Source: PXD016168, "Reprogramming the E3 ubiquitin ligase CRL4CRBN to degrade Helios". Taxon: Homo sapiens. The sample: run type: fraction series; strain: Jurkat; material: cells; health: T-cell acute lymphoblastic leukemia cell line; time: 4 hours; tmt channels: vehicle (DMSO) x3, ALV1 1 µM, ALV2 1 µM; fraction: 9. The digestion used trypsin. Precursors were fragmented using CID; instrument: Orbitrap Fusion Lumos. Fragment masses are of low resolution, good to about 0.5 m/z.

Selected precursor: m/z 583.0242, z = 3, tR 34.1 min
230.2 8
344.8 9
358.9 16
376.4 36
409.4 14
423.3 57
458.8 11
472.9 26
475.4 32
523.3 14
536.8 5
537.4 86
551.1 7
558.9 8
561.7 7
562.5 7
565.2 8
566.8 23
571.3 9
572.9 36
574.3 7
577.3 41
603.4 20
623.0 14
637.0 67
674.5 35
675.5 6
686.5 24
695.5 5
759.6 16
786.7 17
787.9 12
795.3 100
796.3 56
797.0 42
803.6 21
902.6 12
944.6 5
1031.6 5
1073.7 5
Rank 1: (tmt)-K(tmt)EEVEAQVK(tmt), probability 99%
Molecular formula: C69[13C]12H138N15[15N]3O23
Monoisotopic mass: 1746.0496 Da
Precursor mass error: +0.7 ppm
Matched intensity: 57%
Bond coverage: 7 of 8
Order taken from the database: K1-E2
Fragment annotation:
  358.9 b2(2+)
  376.4 y1
  423.3 b3(2+)
  472.9 b4(2+)
  475.4 y2
  537.4 b5(2+)
  572.9 b6(2+)
  577.3 prec-18(3+)
  603.4 y3
  637.0 b7(2+)
  674.5 y4
  675.5 y4 M+1
  686.5 b8(2+)
  803.6 y5
  902.6 y6
  944.6 b4
  1031.6 y7
  1073.7 b5